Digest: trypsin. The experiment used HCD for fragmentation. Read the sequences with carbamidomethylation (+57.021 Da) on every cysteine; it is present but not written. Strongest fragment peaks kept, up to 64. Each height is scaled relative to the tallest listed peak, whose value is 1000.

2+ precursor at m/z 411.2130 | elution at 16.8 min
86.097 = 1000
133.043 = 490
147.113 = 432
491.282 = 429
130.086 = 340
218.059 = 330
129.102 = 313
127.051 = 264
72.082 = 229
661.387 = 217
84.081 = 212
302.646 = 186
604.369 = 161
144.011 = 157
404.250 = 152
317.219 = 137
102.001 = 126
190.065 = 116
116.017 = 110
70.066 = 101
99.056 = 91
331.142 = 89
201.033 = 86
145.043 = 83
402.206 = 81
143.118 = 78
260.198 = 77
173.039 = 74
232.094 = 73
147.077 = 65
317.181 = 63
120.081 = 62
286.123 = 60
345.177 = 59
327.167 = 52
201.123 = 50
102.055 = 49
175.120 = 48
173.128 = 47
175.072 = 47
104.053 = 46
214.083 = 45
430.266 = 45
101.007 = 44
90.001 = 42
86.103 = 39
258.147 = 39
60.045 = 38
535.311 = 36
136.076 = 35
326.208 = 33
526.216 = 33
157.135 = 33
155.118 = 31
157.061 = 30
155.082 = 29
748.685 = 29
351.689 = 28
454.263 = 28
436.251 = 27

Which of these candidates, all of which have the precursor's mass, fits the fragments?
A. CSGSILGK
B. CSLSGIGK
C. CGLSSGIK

Answer: C (CGLSSGIK). Matching the b and y ions to the spectrum gives 3 for A, 3 for B and 9 for C.

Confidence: 0.99
Fragment ions:
147.113 → y1
260.198 → y2
317.219 → y3
404.250 → y4
491.282 → y5
604.369 → y6
661.387 → y7
218.059 → b2
331.142 → b3
129.102 → y1-H2O
130.086 → y1-NH3
133.043 → a1
190.065 → a2
402.206 → prec-H2O^2
147.077 → SS-CO internal
157.061 → SS-H2O internal
173.128 → LS-CO internal
175.072 → SS internal
201.123 → LS internal
214.083 → SSG-H2O internal
232.094 → SSG internal
258.147 → GLS internal
345.177 → GLSS internal
60.045 → imm(S)
84.081 → imm(K-NH3)
86.097 → imm(L/I)